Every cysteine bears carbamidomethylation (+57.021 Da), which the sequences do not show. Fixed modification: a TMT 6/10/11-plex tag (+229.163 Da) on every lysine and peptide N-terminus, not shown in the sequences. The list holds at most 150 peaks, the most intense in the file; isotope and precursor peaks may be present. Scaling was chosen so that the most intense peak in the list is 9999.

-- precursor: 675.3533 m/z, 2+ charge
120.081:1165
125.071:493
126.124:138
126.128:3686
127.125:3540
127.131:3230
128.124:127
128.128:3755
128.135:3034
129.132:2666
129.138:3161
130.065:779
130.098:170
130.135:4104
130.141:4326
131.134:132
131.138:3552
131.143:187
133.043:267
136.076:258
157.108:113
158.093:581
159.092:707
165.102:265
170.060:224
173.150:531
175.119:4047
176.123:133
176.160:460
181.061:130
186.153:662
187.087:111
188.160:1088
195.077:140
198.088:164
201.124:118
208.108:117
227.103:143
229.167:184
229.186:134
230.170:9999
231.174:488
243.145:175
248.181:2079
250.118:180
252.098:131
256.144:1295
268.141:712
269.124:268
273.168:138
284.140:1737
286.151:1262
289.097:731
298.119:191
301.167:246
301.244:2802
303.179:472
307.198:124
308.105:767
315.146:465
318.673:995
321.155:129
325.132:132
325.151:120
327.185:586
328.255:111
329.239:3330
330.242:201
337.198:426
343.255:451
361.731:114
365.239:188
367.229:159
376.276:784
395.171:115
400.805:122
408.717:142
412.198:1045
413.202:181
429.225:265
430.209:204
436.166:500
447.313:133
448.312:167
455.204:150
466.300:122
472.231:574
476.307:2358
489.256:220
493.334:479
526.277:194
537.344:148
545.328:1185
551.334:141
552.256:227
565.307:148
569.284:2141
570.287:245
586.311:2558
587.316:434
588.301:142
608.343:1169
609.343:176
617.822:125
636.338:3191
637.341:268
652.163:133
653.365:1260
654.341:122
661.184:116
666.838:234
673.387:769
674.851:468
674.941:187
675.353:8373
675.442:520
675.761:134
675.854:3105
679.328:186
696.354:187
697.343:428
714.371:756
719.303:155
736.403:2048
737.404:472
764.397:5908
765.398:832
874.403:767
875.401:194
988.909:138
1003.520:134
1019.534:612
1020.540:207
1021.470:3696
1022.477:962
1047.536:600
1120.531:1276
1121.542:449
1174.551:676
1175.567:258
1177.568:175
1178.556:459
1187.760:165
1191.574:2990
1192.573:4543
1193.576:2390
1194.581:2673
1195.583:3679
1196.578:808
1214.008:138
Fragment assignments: 120.081 -> Imm-F, 126.124 -> tag reporter, 126.128 -> tag reporter, 127.125 -> tag reporter, 127.131 -> tag reporter, 128.124 -> tag reporter, 128.128 -> tag reporter, 128.135 -> tag reporter, 129.132 -> tag reporter, 129.138 -> tag reporter, 130.135 -> tag reporter, 130.141 -> tag reporter, 131.134 -> tag reporter, 131.138 -> tag reporter, 131.143 -> tag reporter, 133.043 -> Imm-C(cam), 157.108 -> y1-H2O, 158.093 -> y1-NH3, 159.092 -> Imm-W, 175.119 -> y1, 176.123 -> y1 M+1, 230.170 -> tag ion, 231.174 -> tag ion M+1, 256.144 -> int PW-CO, 284.140 -> int PW, 286.151 -> y2-NH3, 289.097 -> int CQ, 301.244 -> a1, 303.179 -> y2, 308.105 -> int FC, 315.146 -> int WQ, 329.239 -> b1, 330.242 -> b1 M+1, 412.198 -> int QPW, 413.202 -> int QPW M+1, 436.166 -> int FCQ, 448.312 -> a2, 472.231 -> y3-NH3, 476.307 -> b2, 489.256 -> y3, 569.284 -> y4-NH3, 570.287 -> y4-NH3 M+1, 586.311 -> y4, 587.316 -> y4 M+1, 608.343 -> a3, 609.343 -> a3 M+1, 636.338 -> b3, 637.341 -> b3 M+1, 666.838 -> precursor-NH3++, 675.353 -> precursor++, 675.854 -> precursor++ M+1, 697.343 -> y5-NH3, 714.371 -> y5, 736.403 -> a4, 737.404 -> a4 M+1, 764.397 -> b4, 765.398 -> b4 M+1, 874.403 -> y6, 875.401 -> y6 M+1, 1019.534 -> a6, 1020.540 -> a6 M+1, 1021.470 -> y7, 1022.477 -> y7 M+1, 1047.536 -> b6
Top candidate: VFCQPWQR
Match probability: 0.99
Modified residues: only the fixed ones | Molecular formula: C59[13C]4H93N16[15N]O14S | Calculated mass: 1348.6913 Da | Intensity explained: 72% | Cleavages seen: 7 of 7 | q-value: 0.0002 | From protein: Complement factor I (CFI, P05156) | Species: Homo sapiens | Precursor neutral mass: 1348.692 Da

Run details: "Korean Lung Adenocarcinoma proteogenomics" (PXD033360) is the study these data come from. The specimen is from Homo sapiens. Sample details: material: lung tissue; clinical group: never-smoker lung adenocarcinoma without EGFR or ALK alteration; extract: tryptic peptides, high-pH reversed-phase fraction, global proteome; fraction: 19. The digestion used trypsin. Instrument = Q Exactive; fragmentation = HCD.